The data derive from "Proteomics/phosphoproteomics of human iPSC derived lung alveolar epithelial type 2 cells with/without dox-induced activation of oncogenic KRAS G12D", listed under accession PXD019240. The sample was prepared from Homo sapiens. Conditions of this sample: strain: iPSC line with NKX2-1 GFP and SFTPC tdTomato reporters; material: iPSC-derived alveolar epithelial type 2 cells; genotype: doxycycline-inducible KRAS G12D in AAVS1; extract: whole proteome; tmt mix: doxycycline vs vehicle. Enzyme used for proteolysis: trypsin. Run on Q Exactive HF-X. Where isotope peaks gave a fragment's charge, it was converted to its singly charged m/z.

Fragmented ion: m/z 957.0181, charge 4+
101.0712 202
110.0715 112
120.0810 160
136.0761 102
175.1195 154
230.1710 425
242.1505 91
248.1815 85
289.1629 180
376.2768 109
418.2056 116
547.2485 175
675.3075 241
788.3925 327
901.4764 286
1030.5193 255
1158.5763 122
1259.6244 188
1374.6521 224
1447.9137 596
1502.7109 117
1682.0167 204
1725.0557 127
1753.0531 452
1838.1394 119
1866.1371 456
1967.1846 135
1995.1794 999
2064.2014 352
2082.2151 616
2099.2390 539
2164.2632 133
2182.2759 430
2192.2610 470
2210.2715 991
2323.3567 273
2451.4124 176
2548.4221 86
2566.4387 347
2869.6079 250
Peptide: [TMT6plex]-SSK[TMT6plex]LTK[TMT6plex]DFSALESQLQDTQELLQEENR [secure, 99%]
Modified residues: a TMT 6/10/11-plex tag on the N-terminus, a TMT 6/10/11-plex tag on K3 and a TMT 6/10/11-plex tag on K6 | Precursor mass error: +0.5 ppm | Backbone bonds with an ion: 19 of 26 | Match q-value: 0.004 | Protein: Myosin-9 (MYH9, P35579) | Protein positions: 1296-1322 | Protein's organism: Homo sapiens | Residues the ladder does not order: S1-D7, F8-S9
Annotated peaks:
| m/z | ion |
|---|---|
| 1995.18 | b12 |
| 2210.27 | b14 |
| 2082.22 | b13 |
| 1447.91 | b7 |
| 2192.26 | b14-H2O |
| 1866.14 | b11 |
| 1753.05 | b10 |
| 2182.28 | a14 |
| 230.17 | tag ion |
| 2064.20 | b13-H2O |
| 2566.44 | b17 |
| 788.39 | y6 |
| 901.48 | y7 |
| 2323.36 | b15 |
| 1030.52 | y8 |
| 675.31 | y5 |
| 1374.65 | y11 |
| 1682.02 | b9 |
| 101.07 | immonium Q |
| 1259.62 | y10 |
| 289.16 | y2 |
| 2451.41 | b16 |
| 547.25 | y4 |
| 120.08 | immonium F |
| 175.12 | y1 |
| 1967.18 | a12 |
| 1725.06 | a10 |
| 1158.58 | y9 |
| 1838.14 | a11 |
| 1502.71 | y12 |
| 418.21 | y3 |
| 242.15 | internal QL |
| 2548.42 | b17-H2O |